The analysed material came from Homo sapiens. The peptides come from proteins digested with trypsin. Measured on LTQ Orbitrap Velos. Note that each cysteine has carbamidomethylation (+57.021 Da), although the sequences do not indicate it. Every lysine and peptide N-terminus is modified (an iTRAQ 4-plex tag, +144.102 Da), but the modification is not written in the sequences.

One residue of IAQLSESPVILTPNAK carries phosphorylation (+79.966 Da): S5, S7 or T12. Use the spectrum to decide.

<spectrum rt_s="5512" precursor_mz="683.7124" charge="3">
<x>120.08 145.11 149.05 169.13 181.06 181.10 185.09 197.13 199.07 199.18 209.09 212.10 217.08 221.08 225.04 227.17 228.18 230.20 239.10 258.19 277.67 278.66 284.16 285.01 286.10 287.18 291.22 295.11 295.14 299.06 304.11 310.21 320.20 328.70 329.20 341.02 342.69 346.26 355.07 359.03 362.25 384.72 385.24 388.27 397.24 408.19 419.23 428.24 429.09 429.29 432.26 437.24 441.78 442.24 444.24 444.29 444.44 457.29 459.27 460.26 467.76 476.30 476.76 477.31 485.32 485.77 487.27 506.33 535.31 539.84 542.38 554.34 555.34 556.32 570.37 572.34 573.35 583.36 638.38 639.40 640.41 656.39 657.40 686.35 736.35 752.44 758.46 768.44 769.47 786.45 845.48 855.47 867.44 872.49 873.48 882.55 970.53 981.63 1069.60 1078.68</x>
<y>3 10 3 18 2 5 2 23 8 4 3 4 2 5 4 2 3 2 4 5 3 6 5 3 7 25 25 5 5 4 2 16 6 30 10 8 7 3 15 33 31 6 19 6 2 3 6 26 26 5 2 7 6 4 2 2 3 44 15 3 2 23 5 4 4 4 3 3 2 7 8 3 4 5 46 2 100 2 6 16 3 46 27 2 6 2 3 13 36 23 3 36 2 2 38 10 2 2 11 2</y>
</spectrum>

The modification is located at T12, i.e. IAQLSESPVILT[Phospho]PNAK. A fit to y6 at 867.44, b7 at 873.48 and b9 at 1069.60 is obtained with T12 and not with S7. Modification at T12 explains b5 at 657.40, b6 at 786.45 and b7 at 873.48; modification at S5 does not.

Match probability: 99%
Peak identities: 573.35 = y4, 570.37 = b4, 656.39 = y5-H3PO4, 457.29 = b3, 873.48 = b7, 855.47 = b7-H2O, 769.47 = y6-H3PO4, 362.25 = y2, 328.70 = y5-H3PO4 2+, 657.40 = b5, 287.18 = y4 2+, 291.22 = y1, 476.30 = y3, 197.13 = internal-PV, 786.45 = b6, 385.24 = y6-H3PO4 2+, 169.13 = internal-PV-CO, 310.21 = internal-PVI, 639.40 = b5-H2O, 459.27 = y3-NH3, 768.44 = b6-H2O, 1069.60 = b9, 145.11 = intact tag, 882.55 = y7-H3PO4, 199.07 = internal-SE-H2O, 542.38 = a4, 286.10 = internal-SES-H2O, 539.84 = y9-H3PO4 2+, 441.78 = y7-H3PO4 2+, 278.66 = y4-NH3 2+, 736.35 = y5-H2O, 258.19 = b1, 429.29 = a3, 284.16 = internal-SPV, 295.11 = internal-LT[Phospho], 556.32 = y4-NH3, 199.18 = internal-IL-CO, 212.10 = internal-PN, 408.19 = internal-ILT[Phospho], 845.48 = a7, 758.46 = a6, 217.08 = internal-SE, 867.44 = y6, 1078.68 = y9-H3PO4, 227.17 = internal-IL, 185.09 = internal-SP, 397.24 = internal-SPVI, 230.20 = a1, 970.53 = b8, 583.36 = y10-H3PO4 2+, 304.11 = internal-SES